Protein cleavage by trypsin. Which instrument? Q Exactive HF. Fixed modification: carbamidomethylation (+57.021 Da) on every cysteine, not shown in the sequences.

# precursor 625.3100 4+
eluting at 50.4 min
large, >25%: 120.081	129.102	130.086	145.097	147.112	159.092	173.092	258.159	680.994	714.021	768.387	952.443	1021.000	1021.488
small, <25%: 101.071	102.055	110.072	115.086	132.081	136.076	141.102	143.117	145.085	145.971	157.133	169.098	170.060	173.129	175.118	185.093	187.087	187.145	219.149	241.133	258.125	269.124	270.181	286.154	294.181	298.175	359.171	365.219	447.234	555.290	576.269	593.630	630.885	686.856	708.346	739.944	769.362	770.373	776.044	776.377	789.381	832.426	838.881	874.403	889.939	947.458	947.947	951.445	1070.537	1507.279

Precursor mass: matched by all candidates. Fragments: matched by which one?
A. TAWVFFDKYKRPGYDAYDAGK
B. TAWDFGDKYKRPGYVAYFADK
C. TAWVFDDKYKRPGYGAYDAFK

Chosen: C (TAWVFDDKYKRPGYGAYDAFK). Per candidate, the matched b and y ions number 9 for A, 6 for B and 17 for C.

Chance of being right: 99%
Assignments:
m/z 147.112: y1
m/z 294.181: y2
m/z 365.219: y3
m/z 686.856: y12++
m/z 768.387: y13++
m/z 832.426: y14++
m/z 555.290: y14+++
m/z 889.939: y15++
m/z 593.630: y15+++
m/z 947.458: y16++
m/z 1021.000: y17++
m/z 680.994: y17+++
m/z 1070.537: y18++
m/z 714.021: y18+++
m/z 776.044: y19+++
m/z 173.092: b2
m/z 359.171: b3
m/z 129.102: y1-H2O
m/z 130.086: y1-NH3
m/z 145.097: a2
m/z 258.125: internal AW
m/z 258.159: internal WV-CO
m/z 286.154: internal WV
m/z 120.081: immonium F
m/z 136.076: immonium Y
m/z 159.092: immonium W
m/z 776.377: y19+++ M+1